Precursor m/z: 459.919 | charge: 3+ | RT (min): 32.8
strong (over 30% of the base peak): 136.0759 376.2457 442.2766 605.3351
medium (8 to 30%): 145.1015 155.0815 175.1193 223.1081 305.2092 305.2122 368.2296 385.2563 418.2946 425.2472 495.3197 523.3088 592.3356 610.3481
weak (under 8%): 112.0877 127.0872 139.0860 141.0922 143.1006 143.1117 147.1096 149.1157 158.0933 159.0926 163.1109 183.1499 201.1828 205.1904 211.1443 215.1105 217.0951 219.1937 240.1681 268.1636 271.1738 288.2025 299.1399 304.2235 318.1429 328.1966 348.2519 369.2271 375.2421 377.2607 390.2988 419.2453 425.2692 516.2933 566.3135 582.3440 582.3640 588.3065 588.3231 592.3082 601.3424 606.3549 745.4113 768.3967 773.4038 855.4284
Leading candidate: [iTRAQ8plex]-AFSYYGPLR
Match confidence: confident
Modifications: an iTRAQ 8-plex tag on the N-terminus
Formula: C59[13C]7H96N15[15N]O16
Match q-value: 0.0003
Species: Felis catus
Measured neutral mass: 1376.735 Da
Order taken from the database: none
Assigned peaks:
mz,ion
136.0759,imm(Y)
376.2457,b1+
442.2766,y4+
605.3351,y5+
175.1193,y1+
592.3356,b3-H2O+
523.3088,b2+
610.3481,b3+
425.2472,y4-NH3+
385.2563,y3+
495.3197,a2+
155.0815,int(GP)
305.2092,tag ion
368.2296,y3-NH3+
158.0933,y1-NH3+
348.2519,a1+
768.3967,y6+
127.0872,int(GP-CO)
855.4284,y7+
211.1443,int(PL)
271.1738,y2-NH3+
745.4113,a4+
268.1636,int(GPL)
288.2025,y2+
588.3065,y5-NH3+
318.1429,int(YGP)
582.3640,a3+
773.4038,b4+

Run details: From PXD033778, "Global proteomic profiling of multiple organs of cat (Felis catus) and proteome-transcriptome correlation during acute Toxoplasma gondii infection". Taxon: Felis catus. Experimental condition: time: 7 days post-infection. Protein digestion was performed with trypsin. MS/MS acquired on TripleTOF 5600.